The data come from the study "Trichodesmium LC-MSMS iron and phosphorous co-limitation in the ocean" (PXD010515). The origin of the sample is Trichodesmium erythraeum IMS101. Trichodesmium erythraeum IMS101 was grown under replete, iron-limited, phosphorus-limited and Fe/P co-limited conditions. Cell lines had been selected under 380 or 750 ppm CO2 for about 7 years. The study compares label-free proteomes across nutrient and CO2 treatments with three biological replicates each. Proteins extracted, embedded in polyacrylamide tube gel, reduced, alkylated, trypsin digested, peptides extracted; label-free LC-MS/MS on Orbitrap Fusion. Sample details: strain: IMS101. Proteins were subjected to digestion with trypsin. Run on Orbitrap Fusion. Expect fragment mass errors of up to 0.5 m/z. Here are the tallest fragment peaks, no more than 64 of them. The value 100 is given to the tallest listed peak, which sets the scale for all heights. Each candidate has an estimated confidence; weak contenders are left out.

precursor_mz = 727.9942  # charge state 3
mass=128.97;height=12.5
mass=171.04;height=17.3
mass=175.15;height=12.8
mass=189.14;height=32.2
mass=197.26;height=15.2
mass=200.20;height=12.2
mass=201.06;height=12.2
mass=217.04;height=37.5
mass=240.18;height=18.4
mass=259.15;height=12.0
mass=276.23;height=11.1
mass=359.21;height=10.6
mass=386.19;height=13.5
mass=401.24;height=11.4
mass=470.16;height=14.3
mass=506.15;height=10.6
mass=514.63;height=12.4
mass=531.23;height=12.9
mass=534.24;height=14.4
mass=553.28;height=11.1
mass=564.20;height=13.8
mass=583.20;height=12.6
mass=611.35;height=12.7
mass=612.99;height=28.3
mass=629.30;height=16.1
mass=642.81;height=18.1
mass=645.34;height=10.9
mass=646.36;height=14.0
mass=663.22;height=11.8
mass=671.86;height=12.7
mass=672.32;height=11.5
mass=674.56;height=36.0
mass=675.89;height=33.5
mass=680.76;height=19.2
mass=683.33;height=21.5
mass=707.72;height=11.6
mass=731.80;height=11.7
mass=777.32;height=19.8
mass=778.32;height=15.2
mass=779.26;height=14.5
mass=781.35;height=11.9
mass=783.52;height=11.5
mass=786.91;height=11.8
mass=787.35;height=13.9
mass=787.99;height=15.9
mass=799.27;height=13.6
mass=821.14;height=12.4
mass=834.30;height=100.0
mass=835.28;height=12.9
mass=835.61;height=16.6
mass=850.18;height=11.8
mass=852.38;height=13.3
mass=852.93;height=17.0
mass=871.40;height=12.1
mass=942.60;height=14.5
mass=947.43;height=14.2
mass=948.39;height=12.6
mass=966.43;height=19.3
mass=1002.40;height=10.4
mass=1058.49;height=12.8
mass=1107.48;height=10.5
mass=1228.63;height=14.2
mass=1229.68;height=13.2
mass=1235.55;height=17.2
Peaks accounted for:
m/z 276.23: y2
m/z 534.24: y4
m/z 663.22: y5
m/z 777.32: y6
m/z 834.30: y7
m/z 947.43: y8
m/z 731.80: y12^2
m/z 531.23: y13^3
m/z 852.38: y14^2
m/z 217.04: b2
m/z 1235.55: b10
m/z 674.56: b11^2
m/z 259.15: y2-17
m/z 1058.49: y9-18
m/z 189.14: a2
m/z 835.28: y7+i
Candidate peptides:
1. SEFDIQKEEEIGNEEEEK - 99%
Molecular formula: C91H140N22O40; Precursor error: +0.5 ppm; Explained intensity: 35%; Protein's organism: Trichodesmium erythraeum